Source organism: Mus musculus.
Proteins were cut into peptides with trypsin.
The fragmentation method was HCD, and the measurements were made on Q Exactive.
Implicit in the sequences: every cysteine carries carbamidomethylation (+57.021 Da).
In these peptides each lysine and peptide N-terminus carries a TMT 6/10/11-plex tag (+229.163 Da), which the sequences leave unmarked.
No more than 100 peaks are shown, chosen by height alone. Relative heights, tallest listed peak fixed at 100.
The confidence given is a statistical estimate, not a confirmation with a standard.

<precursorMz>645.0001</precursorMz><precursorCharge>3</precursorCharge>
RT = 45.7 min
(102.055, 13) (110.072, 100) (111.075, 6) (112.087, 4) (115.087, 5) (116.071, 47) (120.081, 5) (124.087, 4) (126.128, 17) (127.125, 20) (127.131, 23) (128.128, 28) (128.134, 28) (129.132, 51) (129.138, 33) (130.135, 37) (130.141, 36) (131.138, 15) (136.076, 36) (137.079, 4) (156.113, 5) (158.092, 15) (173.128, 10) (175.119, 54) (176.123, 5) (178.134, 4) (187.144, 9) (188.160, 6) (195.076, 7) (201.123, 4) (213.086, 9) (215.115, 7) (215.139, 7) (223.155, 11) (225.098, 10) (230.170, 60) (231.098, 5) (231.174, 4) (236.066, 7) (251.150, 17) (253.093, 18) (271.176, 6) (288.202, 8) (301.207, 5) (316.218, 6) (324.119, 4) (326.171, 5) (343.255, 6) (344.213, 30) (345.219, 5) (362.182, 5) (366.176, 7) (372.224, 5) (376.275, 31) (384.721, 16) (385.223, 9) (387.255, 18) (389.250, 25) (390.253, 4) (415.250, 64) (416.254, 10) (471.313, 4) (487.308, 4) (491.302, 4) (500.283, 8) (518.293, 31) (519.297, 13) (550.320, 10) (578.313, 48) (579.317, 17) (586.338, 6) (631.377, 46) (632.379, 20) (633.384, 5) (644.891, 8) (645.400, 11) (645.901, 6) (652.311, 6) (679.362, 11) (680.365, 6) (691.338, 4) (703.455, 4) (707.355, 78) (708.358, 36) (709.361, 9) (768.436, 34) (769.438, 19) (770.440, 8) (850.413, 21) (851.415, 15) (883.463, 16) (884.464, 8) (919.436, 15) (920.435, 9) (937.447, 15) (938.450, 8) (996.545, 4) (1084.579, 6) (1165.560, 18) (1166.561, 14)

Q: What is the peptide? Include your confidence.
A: NAYEE[Methyl]SLDHLETLR (confidence 90%)

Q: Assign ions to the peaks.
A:
102.06: immonium E
110.07: immonium H
111.08: immonium H isotope
112.09: immonium R-NH3
126.13: tag reporter
127.13: tag reporter
127.13: tag reporter
128.13: tag reporter
128.13: tag reporter
129.13: tag reporter
129.14: tag reporter
130.14: tag reporter
130.14: tag reporter
131.14: tag reporter
136.08: immonium Y
137.08: immonium Y isotope
158.09: y1-NH3
173.13: int. SL-CO
175.12: y1
176.12: y1 isotope
187.14: int. TL-CO
201.12: int. SL
213.09: int. E[Methyl]S-H2O
215.14: int. TL
223.16: int. HL-CO
225.10: int. DH-CO
230.17: tag ion
231.10: int. E[Methyl]S
231.17: tag ion isotope
251.15: int. HL
253.09: int. DH
271.18: y2-NH3
288.20: y2
316.22: a1
344.21: b1
345.22: b1 isotope
366.18: int. LDH
372.22: y3-NH3
384.72: y6 2+
385.22: y6 2+ isotope
387.26: a2
389.25: y3
390.25: y3 isotope
415.25: b2
416.25: b2 isotope
500.28: y4-H2O
518.29: y4
519.30: y4 isotope
550.32: a3
578.31: b3
579.32: b3 isotope
631.38: y5
632.38: y5 isotope
633.38: y5 2nd isotope
679.36: a4
680.37: a4 isotope
707.36: b4
708.36: b4 isotope
709.36: b4 2nd isotope
768.44: y6
769.44: y6 isotope
770.44: y6 2nd isotope
850.41: b5
851.42: b5 isotope
883.46: y7
884.46: y7 isotope
919.44: b6-H2O
920.44: b6-H2O isotope
937.45: b6
938.45: b6 isotope
996.55: y8
1165.56: b8
1166.56: b8 isotope

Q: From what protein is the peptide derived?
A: Myosin-8 (Myh8, P13542), residues 1489 to 1502.

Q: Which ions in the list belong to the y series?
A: y1, y2, y3, y4, y5, y6, y7 and y8.

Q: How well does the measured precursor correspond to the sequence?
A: Calculated m/z: 645.0003; error: -0.4 ppm.

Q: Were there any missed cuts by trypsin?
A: The peptide contains none.